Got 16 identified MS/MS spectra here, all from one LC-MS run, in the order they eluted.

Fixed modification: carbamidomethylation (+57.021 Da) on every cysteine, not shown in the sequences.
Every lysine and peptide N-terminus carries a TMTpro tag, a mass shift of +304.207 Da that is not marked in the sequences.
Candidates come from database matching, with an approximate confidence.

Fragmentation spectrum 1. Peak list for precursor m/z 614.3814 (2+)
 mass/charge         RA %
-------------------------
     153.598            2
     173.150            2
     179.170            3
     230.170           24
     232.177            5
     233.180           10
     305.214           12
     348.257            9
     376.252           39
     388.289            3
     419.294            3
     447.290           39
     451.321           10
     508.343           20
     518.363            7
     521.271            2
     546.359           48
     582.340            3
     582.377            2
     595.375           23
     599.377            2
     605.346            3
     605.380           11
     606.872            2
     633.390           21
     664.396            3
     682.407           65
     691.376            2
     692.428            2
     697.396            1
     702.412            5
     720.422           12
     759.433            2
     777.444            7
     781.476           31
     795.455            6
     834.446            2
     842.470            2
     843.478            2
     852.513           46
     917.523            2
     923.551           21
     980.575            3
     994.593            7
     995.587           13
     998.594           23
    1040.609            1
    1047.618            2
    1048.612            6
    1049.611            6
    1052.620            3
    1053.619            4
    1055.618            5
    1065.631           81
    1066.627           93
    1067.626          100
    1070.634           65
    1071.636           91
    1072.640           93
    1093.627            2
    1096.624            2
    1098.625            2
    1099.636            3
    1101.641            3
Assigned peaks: 451.321 y1; 508.343 y2; 595.375 y3; 682.407 y4; 781.476 y5; 852.513 y6; 376.252 b1; 447.290 b2; 546.359 b3; 633.390 b4; 720.422 b5; 777.444 b6; 664.396 y4-H2O; 702.412 b5-H2O; 759.433 b6-H2O; 348.257 a1; 419.294 a2; 518.363 a3; 692.428 a5; 605.380 prec-H2O^2; 305.214 cleaved tag
Matches:
#1 AAVSSGK, 99%
Error: +0.2 ppm; Cleavages seen: 6 of 6; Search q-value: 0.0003

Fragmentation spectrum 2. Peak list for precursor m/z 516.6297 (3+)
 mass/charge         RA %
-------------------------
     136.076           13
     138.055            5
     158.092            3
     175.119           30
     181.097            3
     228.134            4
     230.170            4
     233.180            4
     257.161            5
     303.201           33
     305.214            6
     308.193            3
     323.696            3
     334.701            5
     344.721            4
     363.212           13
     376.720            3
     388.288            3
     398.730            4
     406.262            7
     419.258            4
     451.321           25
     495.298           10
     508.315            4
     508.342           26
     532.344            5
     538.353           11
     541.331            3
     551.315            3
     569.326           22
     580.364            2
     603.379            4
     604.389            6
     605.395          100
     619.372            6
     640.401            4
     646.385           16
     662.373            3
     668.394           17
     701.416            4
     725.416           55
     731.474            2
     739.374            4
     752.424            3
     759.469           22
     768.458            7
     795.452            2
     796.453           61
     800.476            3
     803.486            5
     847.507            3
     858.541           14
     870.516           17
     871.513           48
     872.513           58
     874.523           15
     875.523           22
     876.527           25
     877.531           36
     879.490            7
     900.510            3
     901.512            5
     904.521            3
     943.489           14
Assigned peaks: 451.321 y1; 508.342 y2; 605.395 y3; 303.201 y3^2; 752.424 y4; 376.720 y4^2; 406.262 b1; 569.326 b2; 668.394 b3; 725.416 b4; 796.453 b5; 943.489 b6; 344.721 y4-CH4SO^2; 759.469 y5-CH4SO; 551.315 b2-H2O; 879.490 b6-CH4SO; 541.331 a2; 640.401 a3; 768.458 a5; 495.298 prec-CH4SO^3; 228.134 int. VGA; 136.076 imm. Y; 305.214 cleaved tag
Matches:
#1 TYVGAM[Oxidation]PGK, 99%
Error: -0.1 ppm; Cleavages seen: 8 of 8; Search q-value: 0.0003

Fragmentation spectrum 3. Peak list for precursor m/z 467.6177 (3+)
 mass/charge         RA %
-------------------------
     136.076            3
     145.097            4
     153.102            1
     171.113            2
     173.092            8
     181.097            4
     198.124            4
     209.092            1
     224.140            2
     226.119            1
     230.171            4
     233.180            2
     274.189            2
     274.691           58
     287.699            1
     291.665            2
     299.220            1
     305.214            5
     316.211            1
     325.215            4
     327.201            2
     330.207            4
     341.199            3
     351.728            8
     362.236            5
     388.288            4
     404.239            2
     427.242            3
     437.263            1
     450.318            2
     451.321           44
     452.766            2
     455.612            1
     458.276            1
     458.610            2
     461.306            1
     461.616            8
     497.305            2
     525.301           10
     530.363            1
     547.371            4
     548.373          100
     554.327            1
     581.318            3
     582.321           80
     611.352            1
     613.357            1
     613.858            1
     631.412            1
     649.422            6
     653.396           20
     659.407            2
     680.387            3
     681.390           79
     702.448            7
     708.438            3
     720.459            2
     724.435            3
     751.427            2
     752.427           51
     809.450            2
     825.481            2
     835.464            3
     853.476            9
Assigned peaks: 451.321 y1; 548.373 y2; 274.691 y2^2; 649.422 y3; 325.215 y3^2; 720.459 y4; 362.236 b1; 525.301 b2; 582.321 b3; 681.390 b4; 752.427 b5; 853.476 b6; 530.363 y2-H2O; 631.412 y3-H2O; 316.211 y3-H2O^2; 702.448 y4-H2O; 351.728 y4-H2O^2; 835.464 b6-H2O; 497.305 a2; 554.327 a3; 653.396 a4; 724.435 a5; 825.481 a6; 461.616 prec-H2O^3; 145.097 int. AT-CO; 171.113 int. VA; 173.092 int. AT; 136.076 imm. Y; 305.214 cleaved tag
Matches:
#1 GYGVATPK, 99%
Error: -0.6 ppm; Cleavages seen: 7 of 7; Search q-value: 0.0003

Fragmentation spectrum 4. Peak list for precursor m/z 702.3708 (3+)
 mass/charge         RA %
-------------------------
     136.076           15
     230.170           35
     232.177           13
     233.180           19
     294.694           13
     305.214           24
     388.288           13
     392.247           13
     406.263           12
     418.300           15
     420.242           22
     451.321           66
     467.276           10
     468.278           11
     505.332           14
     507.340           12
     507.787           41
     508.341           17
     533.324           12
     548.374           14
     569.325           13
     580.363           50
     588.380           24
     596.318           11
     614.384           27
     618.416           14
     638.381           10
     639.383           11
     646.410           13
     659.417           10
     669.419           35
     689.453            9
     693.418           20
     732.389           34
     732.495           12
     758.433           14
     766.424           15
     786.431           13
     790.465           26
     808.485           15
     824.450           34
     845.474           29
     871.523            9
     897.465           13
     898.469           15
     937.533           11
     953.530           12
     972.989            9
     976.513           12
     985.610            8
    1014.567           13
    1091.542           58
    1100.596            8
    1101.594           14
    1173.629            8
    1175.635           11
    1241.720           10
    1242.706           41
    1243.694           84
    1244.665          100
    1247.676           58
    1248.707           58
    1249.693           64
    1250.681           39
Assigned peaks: 451.321 y1; 588.380 y2; 294.694 y2^2; 659.417 y3; 1014.567 y7; 507.787 y7^2; 406.263 b1; 569.325 b2; 732.389 b3; 845.474 b4; 976.513 b5; 1091.542 b6; 136.076 imm. Y; 305.214 cleaved tag
Matches:
#1 TYYLMDPSGNAHK, 99%
Error: -0.1 ppm; Cleavages seen: 9 of 12; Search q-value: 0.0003

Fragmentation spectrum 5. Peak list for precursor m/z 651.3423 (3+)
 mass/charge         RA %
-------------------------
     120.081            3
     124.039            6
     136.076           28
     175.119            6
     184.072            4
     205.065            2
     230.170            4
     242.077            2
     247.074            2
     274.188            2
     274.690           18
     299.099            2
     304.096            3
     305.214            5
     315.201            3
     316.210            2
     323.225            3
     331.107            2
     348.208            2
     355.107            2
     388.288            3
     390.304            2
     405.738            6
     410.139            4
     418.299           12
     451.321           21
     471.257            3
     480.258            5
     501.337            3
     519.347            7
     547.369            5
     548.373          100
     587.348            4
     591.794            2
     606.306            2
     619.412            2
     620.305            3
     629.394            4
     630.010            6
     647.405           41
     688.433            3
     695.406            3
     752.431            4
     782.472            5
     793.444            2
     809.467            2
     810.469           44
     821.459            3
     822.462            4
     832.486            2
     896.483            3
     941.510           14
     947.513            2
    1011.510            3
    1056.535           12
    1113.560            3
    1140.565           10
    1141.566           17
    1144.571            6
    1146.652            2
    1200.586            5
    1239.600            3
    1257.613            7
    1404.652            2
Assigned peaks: 451.321 y1; 548.373 y2; 274.690 y2^2; 695.406 y3; 348.208 y3^2; 752.431 y4; 896.483 y6; 1011.510 y7; 418.299 b1; 519.347 b2; 647.405 b3; 810.469 b4; 941.510 b5; 1056.535 b6; 1113.560 b7; 1200.586 b8; 1257.613 b9; 1404.652 b10; 316.210 y3-CH4SO^2; 688.433 y4-CH4SO; 821.459 y5-H2O; 832.486 y6-CH4SO; 947.513 y7-CH4SO; 501.337 b2-H2O; 629.394 b3-H2O; 793.444 b4-NH3; 1239.600 b9-H2O; 390.304 a1; 619.412 a3; 782.472 a4; 630.010 prec-CH4SO^3; 205.065 int. GM[Oxidation]; 247.074 int. MD; 304.096 int. MDG; 410.139 int. YMD; 136.076 imm. Y; 305.214 cleaved tag
Matches:
#1 LTQYMDGSGM[Oxidation]PK, 99%
Error: +0.5 ppm; Cleavages seen: 11 of 11; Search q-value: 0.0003

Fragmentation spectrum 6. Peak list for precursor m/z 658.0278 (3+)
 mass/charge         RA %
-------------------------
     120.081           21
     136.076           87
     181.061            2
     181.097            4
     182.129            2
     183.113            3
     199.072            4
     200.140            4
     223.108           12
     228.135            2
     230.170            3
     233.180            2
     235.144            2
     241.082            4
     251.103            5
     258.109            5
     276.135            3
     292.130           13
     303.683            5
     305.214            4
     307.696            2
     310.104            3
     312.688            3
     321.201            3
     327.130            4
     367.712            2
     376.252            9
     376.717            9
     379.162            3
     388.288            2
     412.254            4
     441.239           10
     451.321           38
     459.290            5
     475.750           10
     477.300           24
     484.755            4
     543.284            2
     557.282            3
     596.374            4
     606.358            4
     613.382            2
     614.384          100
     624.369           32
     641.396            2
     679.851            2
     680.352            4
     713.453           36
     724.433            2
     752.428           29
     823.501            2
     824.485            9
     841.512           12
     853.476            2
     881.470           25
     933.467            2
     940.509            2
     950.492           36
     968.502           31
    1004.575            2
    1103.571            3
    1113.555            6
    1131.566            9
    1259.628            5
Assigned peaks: 451.321 y1; 614.384 y2; 307.696 y2^2; 713.453 y3; 841.512 y4; 1004.575 y5; 376.252 b1; 477.300 b2; 624.369 b3; 752.428 b4; 881.470 b5; 968.502 b6; 1131.566 b7; 1259.628 b8; 823.501 y4-H2O; 824.485 y4-NH3; 459.290 b2-H2O; 606.358 b3-H2O; 950.492 b6-H2O; 1113.555 b7-H2O; 596.374 a3; 724.433 a4; 853.476 a5; 940.509 a6; 1103.571 a7; 200.140 int. QV-CO; 223.108 int. SY-CO; 228.135 int. QV; 251.103 int. SY; 258.109 int. QE; 276.135 int. FQ; 292.130 int. YQ; 379.162 int. SYQ; 120.081 imm. F; 136.076 imm. Y; 305.214 cleaved tag
Matches:
#1 ATFQESYQVYK, 99%
Error: +0.9 ppm; Cleavages seen: 10 of 10; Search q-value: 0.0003

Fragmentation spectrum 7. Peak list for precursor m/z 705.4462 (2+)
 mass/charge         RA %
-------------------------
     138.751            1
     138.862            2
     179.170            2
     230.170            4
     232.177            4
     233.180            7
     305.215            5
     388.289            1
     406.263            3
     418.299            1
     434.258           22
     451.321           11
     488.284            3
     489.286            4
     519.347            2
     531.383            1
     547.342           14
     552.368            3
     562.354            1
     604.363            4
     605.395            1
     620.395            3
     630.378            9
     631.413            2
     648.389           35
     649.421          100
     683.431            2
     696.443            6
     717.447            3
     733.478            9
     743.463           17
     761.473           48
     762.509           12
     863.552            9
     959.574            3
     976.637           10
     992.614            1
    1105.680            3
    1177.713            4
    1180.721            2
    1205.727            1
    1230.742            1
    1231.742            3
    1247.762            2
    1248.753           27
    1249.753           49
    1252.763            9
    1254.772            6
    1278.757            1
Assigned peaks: 451.321 y1; 552.368 y2; 649.421 y3; 762.509 y4; 863.552 y5; 976.637 y6; 434.258 b1; 547.342 b2; 648.389 b3; 761.473 b4; 959.574 b6; 631.413 y3-H2O; 630.378 b3-H2O; 743.463 b4-H2O; 406.263 a1; 519.347 a2; 620.395 a3; 733.478 a4; 696.443 prec-H2O^2; 305.215 cleaved tag
Matches:
#1 ELTIPTK, 99%
Error: -0.6 ppm; Cleavages seen: 6 of 6; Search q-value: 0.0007

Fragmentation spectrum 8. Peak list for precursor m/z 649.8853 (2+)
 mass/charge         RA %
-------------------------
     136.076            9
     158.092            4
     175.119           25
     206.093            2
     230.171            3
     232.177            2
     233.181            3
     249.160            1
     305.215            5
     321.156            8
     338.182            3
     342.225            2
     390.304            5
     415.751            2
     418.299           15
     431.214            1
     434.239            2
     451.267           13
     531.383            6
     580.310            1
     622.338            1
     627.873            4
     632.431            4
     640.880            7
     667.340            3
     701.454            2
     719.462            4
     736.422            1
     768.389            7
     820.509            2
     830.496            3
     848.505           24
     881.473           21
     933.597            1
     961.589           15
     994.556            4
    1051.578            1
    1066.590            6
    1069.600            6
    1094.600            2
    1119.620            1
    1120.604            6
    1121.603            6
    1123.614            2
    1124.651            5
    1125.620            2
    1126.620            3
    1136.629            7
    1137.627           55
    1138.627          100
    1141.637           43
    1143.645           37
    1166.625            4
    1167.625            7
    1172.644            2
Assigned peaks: 175.119 y1; 338.182 y2; 451.267 y3; 580.310 y4; 667.340 y5; 768.389 y6; 881.473 y7; 418.299 b1; 531.383 b2; 632.431 b3; 719.462 b4; 848.505 b5; 961.589 b6; 1124.651 b7; 158.092 y1-NH3; 321.156 y2-NH3; 434.239 y3-NH3; 701.454 b4-H2O; 830.496 b5-H2O; 390.304 a1; 820.509 a5; 933.597 a6; 640.880 prec-H2O^2; 431.214 int. ITSE; 136.076 imm. Y; 305.215 cleaved tag
Matches:
#1 IITSELYR, 99%
Error: -0.5 ppm; Cleavages seen: 7 of 7; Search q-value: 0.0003

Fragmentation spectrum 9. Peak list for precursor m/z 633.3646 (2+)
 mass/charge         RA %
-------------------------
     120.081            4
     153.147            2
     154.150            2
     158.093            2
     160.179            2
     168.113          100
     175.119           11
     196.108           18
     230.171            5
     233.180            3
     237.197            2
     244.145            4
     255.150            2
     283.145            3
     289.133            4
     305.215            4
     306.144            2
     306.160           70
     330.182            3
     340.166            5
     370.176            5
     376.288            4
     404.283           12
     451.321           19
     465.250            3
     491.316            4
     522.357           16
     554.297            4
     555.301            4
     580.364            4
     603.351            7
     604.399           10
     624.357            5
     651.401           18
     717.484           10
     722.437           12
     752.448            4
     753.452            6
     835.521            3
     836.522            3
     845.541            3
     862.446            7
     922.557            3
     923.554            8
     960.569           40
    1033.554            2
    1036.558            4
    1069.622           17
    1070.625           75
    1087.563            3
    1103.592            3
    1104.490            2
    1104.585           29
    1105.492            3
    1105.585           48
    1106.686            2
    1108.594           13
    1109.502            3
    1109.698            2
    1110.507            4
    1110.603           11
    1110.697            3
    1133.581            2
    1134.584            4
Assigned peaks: 175.119 y1; 306.160 y2; 862.446 y7; 404.283 b1; 491.316 b2; 604.399 b3; 717.484 b4; 845.541 b5; 960.569 b6; 158.093 y1-NH3; 289.133 y2-NH3; 376.288 a1; 624.357 prec-H2O^2; 305.215 cleaved tag
Matches:
#1 VSLIQDMR, 99%
Error: +1.0 ppm; Cleavages seen: 7 of 7; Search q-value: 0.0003

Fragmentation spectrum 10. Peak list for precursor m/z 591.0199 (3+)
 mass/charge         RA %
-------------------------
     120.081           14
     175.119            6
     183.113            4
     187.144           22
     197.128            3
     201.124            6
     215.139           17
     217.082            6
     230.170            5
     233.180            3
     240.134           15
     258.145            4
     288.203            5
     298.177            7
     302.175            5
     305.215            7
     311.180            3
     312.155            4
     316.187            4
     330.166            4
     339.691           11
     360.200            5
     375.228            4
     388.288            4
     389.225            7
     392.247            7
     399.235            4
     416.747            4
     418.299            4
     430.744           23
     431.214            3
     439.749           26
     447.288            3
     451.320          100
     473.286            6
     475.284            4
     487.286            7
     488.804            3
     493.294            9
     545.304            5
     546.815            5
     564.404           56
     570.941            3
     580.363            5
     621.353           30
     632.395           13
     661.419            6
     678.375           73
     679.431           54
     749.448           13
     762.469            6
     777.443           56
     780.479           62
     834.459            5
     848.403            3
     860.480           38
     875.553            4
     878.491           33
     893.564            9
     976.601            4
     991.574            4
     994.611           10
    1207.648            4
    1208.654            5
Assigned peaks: 451.320 y1; 564.404 y2; 679.431 y3; 780.479 y4; 893.564 y5; 447.288 y5^2; 994.611 y6; 392.247 b1; 493.294 b2; 621.353 b3; 678.375 b4; 777.443 b5; 878.491 b6; 991.574 b7; 1207.648 b9; 661.419 y3-H2O; 762.469 y4-H2O; 875.553 y5-H2O; 976.601 y6-H2O; 488.804 y6-H2O^2; 475.284 b2-H2O; 860.480 b6-H2O; 749.448 a5; 183.113 int. VT-H2O; 187.144 int. TL-CO; 197.128 int. TL-H2O; 201.124 int. VT; 215.139 int. TL; 217.082 int. TD; 240.134 int. GVT-H2O; 258.145 int. GVT; 298.177 int. TLT-H2O; 312.155 int. LTD-H2O; 316.187 int. TLT; 330.166 int. LTD; 431.214 int. TLTD; 305.215 cleaved tag; 1208.654 b9 iso1
Matches:
#1 STQGVTLTDLK, 99%
Error: -0.3 ppm; Cleavages seen: 10 of 10; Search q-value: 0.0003

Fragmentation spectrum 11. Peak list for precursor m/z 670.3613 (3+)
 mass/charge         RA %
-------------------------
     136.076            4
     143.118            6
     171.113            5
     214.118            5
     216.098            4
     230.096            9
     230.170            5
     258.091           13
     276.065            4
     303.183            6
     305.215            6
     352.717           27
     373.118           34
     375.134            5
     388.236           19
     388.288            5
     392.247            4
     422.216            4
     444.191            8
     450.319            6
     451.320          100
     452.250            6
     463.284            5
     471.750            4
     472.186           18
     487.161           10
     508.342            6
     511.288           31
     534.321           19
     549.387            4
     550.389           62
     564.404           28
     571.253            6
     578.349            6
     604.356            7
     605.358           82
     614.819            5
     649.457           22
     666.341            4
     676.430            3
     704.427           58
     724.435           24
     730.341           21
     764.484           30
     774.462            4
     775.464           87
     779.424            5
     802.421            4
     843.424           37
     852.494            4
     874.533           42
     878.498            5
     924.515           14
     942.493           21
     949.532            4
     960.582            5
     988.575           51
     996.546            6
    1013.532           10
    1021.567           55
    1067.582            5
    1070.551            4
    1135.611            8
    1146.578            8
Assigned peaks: 451.320 y1; 564.404 y2; 724.435 y3; 852.494 y4; 996.546 y6; 1067.582 y7; 779.424 y11^2; 452.250 b1; 730.341 b3; 843.424 b4; 942.493 b5; 1013.532 b6; 1070.551 b7; 666.341 b3-CH4SO; 878.498 b5-CH4SO; 949.532 b6-CH4SO; 216.098 int. AGS; 136.076 imm. Y; 305.215 cleaved tag
Matches:
#1 M[Oxidation]YDLVAGSQCLK, 99%
Error: +0.1 ppm; Cleavages seen: 10 of 11; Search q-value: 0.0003

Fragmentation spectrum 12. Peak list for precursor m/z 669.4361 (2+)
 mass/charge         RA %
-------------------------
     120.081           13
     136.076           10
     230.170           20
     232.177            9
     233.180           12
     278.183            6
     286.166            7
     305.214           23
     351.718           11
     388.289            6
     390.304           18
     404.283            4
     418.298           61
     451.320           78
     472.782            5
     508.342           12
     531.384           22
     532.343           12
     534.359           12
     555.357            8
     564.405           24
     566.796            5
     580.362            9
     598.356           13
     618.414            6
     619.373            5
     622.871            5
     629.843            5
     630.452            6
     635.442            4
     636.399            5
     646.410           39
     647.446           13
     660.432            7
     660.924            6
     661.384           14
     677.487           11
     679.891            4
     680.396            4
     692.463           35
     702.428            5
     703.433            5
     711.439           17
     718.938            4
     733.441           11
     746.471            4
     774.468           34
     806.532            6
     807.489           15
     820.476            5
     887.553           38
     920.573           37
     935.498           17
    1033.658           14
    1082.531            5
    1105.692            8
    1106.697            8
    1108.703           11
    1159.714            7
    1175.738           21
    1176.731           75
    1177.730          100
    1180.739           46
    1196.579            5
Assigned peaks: 451.320 y1; 564.405 y2; 635.442 y3; 692.463 y4; 807.489 y5; 920.573 y6; 418.298 b1; 531.384 b2; 646.410 b3; 703.433 b4; 774.468 b5; 887.553 b6; 390.304 a1; 618.414 a3; 746.471 a5; 660.432 prec-H2O^2; 660.924 prec-NH3^2; 305.214 cleaved tag
Matches:
#1 LLDGALK, 99%
Error: +0.1 ppm; Cleavages seen: 6 of 6; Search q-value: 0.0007

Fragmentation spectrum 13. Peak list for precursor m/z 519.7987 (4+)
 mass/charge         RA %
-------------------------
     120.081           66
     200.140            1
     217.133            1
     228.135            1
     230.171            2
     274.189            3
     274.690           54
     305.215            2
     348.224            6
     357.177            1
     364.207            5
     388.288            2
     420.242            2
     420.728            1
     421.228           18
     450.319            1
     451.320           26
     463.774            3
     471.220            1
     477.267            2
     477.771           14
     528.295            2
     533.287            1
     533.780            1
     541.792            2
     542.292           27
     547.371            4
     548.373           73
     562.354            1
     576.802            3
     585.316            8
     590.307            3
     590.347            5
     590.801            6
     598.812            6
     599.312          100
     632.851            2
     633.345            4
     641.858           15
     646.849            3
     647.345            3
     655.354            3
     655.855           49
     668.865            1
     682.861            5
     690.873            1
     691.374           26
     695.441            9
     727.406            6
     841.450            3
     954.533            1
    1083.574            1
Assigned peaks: 451.320 y1; 548.373 y2; 274.690 y2^2; 695.441 y3; 348.224 y3^2; 420.242 b1; 477.267 b2; 590.347 b3; 727.406 b4; 364.207 b4^2; 841.450 b5; 421.228 b5^2; 954.533 b6; 477.771 b6^2; 1083.574 b7; 542.292 b7^2; 599.312 b8^2; 655.855 b9^2; 691.374 b10^2; 533.287 b7-H2O^2; 533.780 b7-NH3^2; 590.307 b8-H2O^2; 590.801 b8-NH3^2; 646.849 b9-H2O^2; 647.345 b9-NH3^2; 682.861 b10-NH3^2; 562.354 a3; 200.140 int. NL-CO; 228.135 int. NL; 357.177 int. NLE; 471.220 int. NLEN; 120.081 imm. F; 305.215 cleaved tag
Matches:
#1 DGIHNLENIAFPK, 99%
Error: -0.2 ppm; Cleavages seen: 12 of 12; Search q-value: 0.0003

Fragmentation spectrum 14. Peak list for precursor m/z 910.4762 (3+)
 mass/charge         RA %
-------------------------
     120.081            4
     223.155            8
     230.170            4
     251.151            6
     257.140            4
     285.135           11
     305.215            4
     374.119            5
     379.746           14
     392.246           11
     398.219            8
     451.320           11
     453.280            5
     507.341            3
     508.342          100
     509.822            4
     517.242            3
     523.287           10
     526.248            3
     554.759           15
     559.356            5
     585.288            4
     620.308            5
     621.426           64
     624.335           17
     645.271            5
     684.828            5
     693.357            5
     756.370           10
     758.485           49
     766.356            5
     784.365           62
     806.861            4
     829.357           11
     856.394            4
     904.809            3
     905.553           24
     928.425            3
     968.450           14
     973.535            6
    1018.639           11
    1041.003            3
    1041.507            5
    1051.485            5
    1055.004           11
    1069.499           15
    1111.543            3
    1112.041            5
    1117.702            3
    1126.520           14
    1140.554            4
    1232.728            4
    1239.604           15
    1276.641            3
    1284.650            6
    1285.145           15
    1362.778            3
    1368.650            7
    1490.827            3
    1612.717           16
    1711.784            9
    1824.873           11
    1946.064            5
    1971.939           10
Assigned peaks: 451.320 y1; 508.342 y2; 621.426 y3; 758.485 y4; 379.746 y4^2; 905.553 y5; 453.280 y5^2; 1018.639 y6; 509.822 y6^2; 1117.702 y7; 559.356 y7^2; 1232.728 y8; 1490.827 y10; 1946.064 y15; 973.535 y15^2; 392.246 b1; 523.287 b2; 624.335 b3; 784.365 b4; 968.450 b6; 1069.499 b7; 1126.520 b8; 1239.604 b9; 1368.650 b10; 1612.717 b12; 1711.784 b13; 1824.873 b14; 1971.939 b15; 1055.004 b16^2; 1111.543 b17^2; 766.356 b4-H2O; 1051.485 b7-H2O; 756.370 a4; 1041.507 a7; 904.809 prec-NH3^3; 223.155 int. HI-CO; 251.151 int. HI; 257.140 int. FH-CO; 285.135 int. FH; 374.119 int. EED; 398.219 int. LFH; 585.288 int. PSTGLE; 120.081 imm. F; 305.215 cleaved tag; 1112.041 b17^2 iso1
Matches:
#1 SMTCPSTGLEEDVLFHIGK, 99%
Error: +0.2 ppm; Cleavages seen: 17 of 18; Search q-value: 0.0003

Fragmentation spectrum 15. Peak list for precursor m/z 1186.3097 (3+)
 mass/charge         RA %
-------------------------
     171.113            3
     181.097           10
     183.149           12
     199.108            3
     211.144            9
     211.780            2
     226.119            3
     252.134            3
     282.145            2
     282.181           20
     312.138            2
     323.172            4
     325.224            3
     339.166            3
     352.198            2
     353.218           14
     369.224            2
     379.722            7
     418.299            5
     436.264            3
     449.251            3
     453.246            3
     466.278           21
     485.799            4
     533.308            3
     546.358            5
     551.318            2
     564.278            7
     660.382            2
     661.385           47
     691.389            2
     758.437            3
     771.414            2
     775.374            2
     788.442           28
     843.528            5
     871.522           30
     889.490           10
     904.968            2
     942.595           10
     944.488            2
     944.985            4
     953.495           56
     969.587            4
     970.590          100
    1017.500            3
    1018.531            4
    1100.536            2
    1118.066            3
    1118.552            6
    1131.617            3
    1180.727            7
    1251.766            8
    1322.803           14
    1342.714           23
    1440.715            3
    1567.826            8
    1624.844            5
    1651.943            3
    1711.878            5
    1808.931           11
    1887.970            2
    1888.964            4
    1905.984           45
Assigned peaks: 369.224 y3; 466.278 y4; 691.389 y6; 788.442 y7; 889.490 y8; 1018.531 y9; 1131.617 y10; 1342.714 y12; 1567.826 y14; 1624.844 y15; 1711.878 y16; 1808.931 y17; 904.968 y17^2; 1905.984 y18; 953.495 y18^2; 1118.066 y21^2; 418.299 b1; 546.358 b2; 661.385 b3; 758.437 b4; 871.522 b5; 970.590 b6; 1180.727 b8; 1251.766 b9; 1322.803 b10; 1651.943 b13; 352.198 y3-NH3; 449.251 y4-NH3; 771.414 y7-NH3; 1887.970 y18-H2O; 1888.964 y18-NH3; 944.488 y18-H2O^2; 944.985 y18-NH3^2; 843.528 a5; 942.595 a6; 171.113 int. PT-CO; 181.097 int. PT-H2O; 183.149 int. PL-CO; 199.108 int. PT; 211.144 int. PL; 226.119 int. PQ; 282.145 int. PPS; 282.181 int. PIA; 323.172 int. PQP; 339.166 int. PPSG; 353.218 int. PIAA; 453.246 int. QPNL; 551.318 int. PIAAPT; 564.278 int. PPSGPQ
Matches:
#1 LQDPLVPIAAPTMPPSGPQPNLETPPQPPPR, 99%
Error: -0.3 ppm; Cleavages seen: 22 of 30; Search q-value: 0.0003

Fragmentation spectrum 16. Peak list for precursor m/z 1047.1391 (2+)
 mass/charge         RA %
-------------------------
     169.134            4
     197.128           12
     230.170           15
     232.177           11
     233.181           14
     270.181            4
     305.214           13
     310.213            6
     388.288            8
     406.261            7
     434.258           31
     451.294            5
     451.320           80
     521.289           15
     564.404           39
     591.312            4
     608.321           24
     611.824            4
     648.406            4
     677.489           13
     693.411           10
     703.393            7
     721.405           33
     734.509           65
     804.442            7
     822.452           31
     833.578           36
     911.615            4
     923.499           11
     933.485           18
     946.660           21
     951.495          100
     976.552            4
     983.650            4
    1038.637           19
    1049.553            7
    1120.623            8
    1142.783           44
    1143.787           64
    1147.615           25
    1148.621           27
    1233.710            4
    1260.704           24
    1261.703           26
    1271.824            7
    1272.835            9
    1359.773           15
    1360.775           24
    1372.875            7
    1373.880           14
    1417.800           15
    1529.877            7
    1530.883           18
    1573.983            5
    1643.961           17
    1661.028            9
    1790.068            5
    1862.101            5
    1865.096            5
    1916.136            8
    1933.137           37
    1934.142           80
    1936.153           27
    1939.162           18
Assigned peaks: 451.320 y1; 564.404 y2; 677.489 y3; 734.509 y4; 833.578 y5; 946.660 y6; 1142.783 y8; 1271.824 y9; 1372.875 y10; 434.258 b1; 521.289 b2; 608.321 b3; 721.405 b4; 822.452 b5; 951.495 b6; 1147.615 b8; 1260.704 b9; 1359.773 b10; 1529.877 b12; 703.393 b4-H2O; 804.442 b5-H2O; 933.485 b6-H2O; 406.261 a1; 693.411 a4; 923.499 a6; 169.134 int. PV-CO; 197.128 int. PV; 270.181 int. IVG; 310.213 int. PVI; 305.214 cleaved tag; 1148.621 b8 iso1; 1261.703 b9 iso1; 1272.835 y9 iso1; 1360.775 b10 iso1
Matches:
#1 ESSLTEPVIVGLLK, 99%
Error: -0.2 ppm; Cleavages seen: 12 of 13; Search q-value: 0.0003

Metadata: Taxonomy: Mus musculus. Recorded for this sample: extract: streptavidin-enriched biotinylated proteins; fraction: fraction 7. The proteins underwent trypsin digestion. Fragmentation was done with HCD.